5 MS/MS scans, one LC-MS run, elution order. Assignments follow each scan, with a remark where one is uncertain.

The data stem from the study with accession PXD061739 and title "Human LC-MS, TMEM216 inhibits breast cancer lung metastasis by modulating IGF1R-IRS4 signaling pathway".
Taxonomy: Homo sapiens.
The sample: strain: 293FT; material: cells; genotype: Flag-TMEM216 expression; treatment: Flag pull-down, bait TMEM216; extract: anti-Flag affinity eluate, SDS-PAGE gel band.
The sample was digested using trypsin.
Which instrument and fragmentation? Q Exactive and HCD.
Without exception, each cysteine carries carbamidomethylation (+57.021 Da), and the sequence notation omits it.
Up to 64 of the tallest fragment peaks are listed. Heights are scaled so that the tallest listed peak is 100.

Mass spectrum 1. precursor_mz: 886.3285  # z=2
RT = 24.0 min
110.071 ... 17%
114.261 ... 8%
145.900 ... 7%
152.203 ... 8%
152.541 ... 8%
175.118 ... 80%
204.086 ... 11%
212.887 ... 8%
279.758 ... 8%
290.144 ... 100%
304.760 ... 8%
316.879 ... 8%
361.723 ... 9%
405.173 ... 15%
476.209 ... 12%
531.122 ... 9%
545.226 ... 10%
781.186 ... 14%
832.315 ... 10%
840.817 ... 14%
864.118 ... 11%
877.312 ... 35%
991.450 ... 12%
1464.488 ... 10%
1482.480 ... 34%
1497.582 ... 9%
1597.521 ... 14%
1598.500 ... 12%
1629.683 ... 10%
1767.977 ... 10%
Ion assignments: none made
Call: unknown
Neutral mass: 1770.642 Da

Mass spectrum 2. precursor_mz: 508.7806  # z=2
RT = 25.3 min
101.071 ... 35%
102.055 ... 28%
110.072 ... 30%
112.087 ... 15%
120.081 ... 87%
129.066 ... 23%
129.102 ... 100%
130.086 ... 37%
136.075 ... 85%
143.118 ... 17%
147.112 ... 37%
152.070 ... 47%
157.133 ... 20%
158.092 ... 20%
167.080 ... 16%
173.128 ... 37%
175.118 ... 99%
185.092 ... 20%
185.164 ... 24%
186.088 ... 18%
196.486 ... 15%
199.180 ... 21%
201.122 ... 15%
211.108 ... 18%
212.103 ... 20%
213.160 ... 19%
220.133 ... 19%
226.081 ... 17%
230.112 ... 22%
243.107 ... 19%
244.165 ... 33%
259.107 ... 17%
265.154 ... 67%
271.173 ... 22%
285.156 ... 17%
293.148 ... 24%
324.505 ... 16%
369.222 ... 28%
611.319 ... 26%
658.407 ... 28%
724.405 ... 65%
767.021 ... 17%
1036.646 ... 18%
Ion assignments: none made
Call: not identified
Neutral mass: 1015.547 Da

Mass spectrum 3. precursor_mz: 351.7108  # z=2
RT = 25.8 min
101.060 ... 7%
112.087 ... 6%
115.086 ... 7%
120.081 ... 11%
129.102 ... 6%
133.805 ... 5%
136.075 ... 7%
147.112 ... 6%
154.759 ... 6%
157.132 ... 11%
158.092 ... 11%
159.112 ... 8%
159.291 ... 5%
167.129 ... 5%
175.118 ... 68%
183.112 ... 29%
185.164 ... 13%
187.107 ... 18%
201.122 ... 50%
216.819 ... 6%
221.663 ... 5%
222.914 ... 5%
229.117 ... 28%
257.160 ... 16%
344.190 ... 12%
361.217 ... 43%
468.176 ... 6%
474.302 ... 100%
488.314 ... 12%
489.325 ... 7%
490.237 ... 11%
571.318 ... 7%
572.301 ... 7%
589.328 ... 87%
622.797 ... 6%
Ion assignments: none made
Call: unidentified
Neutral mass: 701.407 Da

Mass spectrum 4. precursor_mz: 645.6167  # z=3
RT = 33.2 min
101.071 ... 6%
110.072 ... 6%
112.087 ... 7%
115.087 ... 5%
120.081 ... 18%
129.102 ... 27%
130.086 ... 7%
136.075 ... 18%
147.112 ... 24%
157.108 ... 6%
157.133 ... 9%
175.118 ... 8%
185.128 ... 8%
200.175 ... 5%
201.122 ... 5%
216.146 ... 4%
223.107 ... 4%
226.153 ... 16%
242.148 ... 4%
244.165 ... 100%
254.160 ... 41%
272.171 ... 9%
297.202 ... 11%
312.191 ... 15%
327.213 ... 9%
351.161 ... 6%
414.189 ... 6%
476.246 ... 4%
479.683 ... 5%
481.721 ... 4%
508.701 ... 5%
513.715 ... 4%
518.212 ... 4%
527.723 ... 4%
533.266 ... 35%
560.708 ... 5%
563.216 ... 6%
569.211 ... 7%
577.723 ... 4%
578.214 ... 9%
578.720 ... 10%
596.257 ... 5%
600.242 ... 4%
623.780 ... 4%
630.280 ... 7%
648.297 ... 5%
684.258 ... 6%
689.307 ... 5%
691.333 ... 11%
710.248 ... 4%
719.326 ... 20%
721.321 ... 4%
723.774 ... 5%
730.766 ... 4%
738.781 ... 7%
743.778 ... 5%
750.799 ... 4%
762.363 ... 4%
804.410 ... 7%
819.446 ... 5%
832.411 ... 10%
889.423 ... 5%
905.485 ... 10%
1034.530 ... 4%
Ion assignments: none made
Call: not identified
Neutral mass: 1933.828 Da

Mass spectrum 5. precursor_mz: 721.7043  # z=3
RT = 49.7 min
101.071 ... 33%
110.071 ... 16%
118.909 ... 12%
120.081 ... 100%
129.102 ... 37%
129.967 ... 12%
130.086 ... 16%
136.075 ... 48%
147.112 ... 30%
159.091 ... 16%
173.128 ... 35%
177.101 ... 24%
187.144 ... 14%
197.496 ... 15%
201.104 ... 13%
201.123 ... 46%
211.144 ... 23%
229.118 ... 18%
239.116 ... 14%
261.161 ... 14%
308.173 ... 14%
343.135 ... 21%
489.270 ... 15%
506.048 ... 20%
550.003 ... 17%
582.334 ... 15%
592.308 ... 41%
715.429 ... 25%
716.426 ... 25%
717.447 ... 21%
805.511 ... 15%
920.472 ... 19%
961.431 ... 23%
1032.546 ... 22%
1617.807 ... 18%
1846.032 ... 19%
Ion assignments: none made
Call: unassigned
Neutral mass: 2162.091 Da